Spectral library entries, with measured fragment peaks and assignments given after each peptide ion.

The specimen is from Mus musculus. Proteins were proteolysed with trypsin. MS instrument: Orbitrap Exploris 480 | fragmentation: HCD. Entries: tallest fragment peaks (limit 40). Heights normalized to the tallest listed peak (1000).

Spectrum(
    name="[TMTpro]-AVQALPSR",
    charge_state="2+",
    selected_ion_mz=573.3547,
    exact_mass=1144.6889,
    msms=[(175.120,295,"y1"),(185.093,58),(230.171,107),(245.126,72,"y2-NH3"),(299.173,98,"VQA internal"),(302.194,95),(305.215,91,"whole tag"),(342.179,381,"y3-NH3"),(359.205,304,"y3"),(376.253,156,"b1"),(455.263,48,"y4-NH3"),(472.289,74,"y4"),(475.322,171,"b2"),(533.303,57),(543.327,89,"y5"),(564.349,51,"prec-H2O++"),(603.382,317,"b3"),(671.385,70,"y6"),(674.419,480,"b4"),(770.455,129,"y7"),(787.503,199,"b5"),(841.492,81),(854.452,57),(913.525,50),(914.530,50),(916.537,104),(967.541,76),(968.543,93),(971.548,68),(973.558,104),(983.568,264),(984.565,935),(985.565,1000),(988.575,678),(989.578,757),(990.583,975),(1012.561,47),(1013.561,77),(1016.569,64),(1018.575,47)]
)
Confidence: 99%

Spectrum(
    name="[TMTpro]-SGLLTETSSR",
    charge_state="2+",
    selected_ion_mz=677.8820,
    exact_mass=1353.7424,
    msms=[(158.093,57,"y1-NH3"),(175.120,259,"y1"),(230.171,136),(233.181,89),(245.126,82,"y2-NH3"),(305.215,118,"whole tag"),(379.741,102),(392.247,69,"b1"),(433.205,59,"y4-NH3"),(449.269,76,"b2"),(450.232,295,"y4"),(451.322,124),(562.355,181,"b3"),(579.306,189),(642.417,81),(651.401,57),(660.429,86),(668.875,131,"prec-H2O++"),(675.439,250,"b4"),(705.413,59),(758.476,58,"b5-H2O"),(776.486,100,"b5"),(793.409,86,"y7"),(905.537,105,"b6"),(963.514,105,"y9"),(1050.549,93),(1122.585,74),(1125.593,68),(1175.603,65),(1176.592,93),(1177.594,115),(1180.613,106),(1181.614,106),(1182.615,173),(1192.621,210),(1193.618,750),(1194.615,843),(1197.627,554),(1198.631,819),(1199.636,1000)]
)
Confidence: 99%

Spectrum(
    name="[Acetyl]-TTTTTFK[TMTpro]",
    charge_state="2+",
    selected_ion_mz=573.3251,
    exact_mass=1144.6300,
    msms=[(120.081,65,"immonium F"),(136.076,142),(139.087,73),(144.066,94,"b1"),(157.098,174),(167.082,168),(175.109,163,"TT-CO internal"),(175.120,128),(185.093,497,"TT-H2O internal"),(203.104,187,"TT internal"),(209.093,461),(227.104,390,"b2-H2O"),(230.172,68),(240.135,70),(244.142,53),(268.131,170),(282.146,121),(286.141,146),(292.130,65),(305.216,81,"whole tag"),(310.141,362),(328.152,348,"b3-H2O"),(346.162,61,"b3"),(369.179,67),(375.168,58),(382.737,80),(383.195,52),(393.179,89),(411.189,320),(429.199,231,"b4-H2O"),(451.322,1000,"y1"),(512.237,76),(519.785,78),(530.247,86,"b5-H2O"),(598.391,869,"y2"),(618.381,69),(699.440,576,"y3"),(764.467,107),(800.487,184,"y4"),(865.516,52)]
)
Confidence: 99%

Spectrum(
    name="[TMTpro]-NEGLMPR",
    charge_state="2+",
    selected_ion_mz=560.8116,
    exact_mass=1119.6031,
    msms=[(175.120,467,"y1"),(207.018,123),(212.140,232),(248.195,162),(255.147,485,"y2-NH3"),(259.397,113),(262.836,130),(272.173,257,"y2"),(301.101,119),(372.911,203),(374.906,119),(386.188,119,"y3-NH3"),(389.082,129),(412.981,123),(431.089,112),(451.322,175),(524.171,115),(535.428,122),(573.320,468,"y5"),(585.462,112),(586.810,128),(595.286,146),(605.324,377,"b3"),(690.414,193,"a4"),(702.365,148,"y6"),(718.408,403,"b4"),(738.383,226),(762.911,112),(764.415,142),(849.448,343,"b5"),(913.225,144),(942.456,166),(943.454,200),(959.479,614),(960.481,975),(963.488,464),(964.491,695),(966.497,1000),(974.524,151),(1156.811,123)]
)
Confidence: 99%

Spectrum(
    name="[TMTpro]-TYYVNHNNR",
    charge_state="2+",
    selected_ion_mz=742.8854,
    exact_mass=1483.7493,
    msms=[(175.120,211,"y1"),(230.172,61),(252.111,77),(289.164,83,"y2"),(386.181,68,"y3-NH3"),(406.264,158,"b1"),(442.276,67),(523.239,91,"y4-NH3"),(540.266,110,"y4"),(569.329,110,"b2"),(637.283,104,"y5-NH3"),(654.310,119,"y5"),(661.388,91),(696.864,90),(697.361,136),(711.866,102),(726.355,165),(732.393,120,"b3"),(734.370,158,"prec-NH3++"),(753.381,68,"y6"),(831.464,90,"b4"),(916.442,74,"y7"),(945.507,233,"b5"),(1079.505,109,"y8"),(1180.557,100),(1252.588,70),(1262.588,91),(1280.608,113),(1282.614,64),(1305.610,73),(1306.605,170),(1307.607,223),(1309.611,126),(1312.625,69),(1322.629,163),(1323.629,700),(1324.627,1000),(1329.644,356),(1351.631,73),(1353.632,73)]
)
Confidence: 99%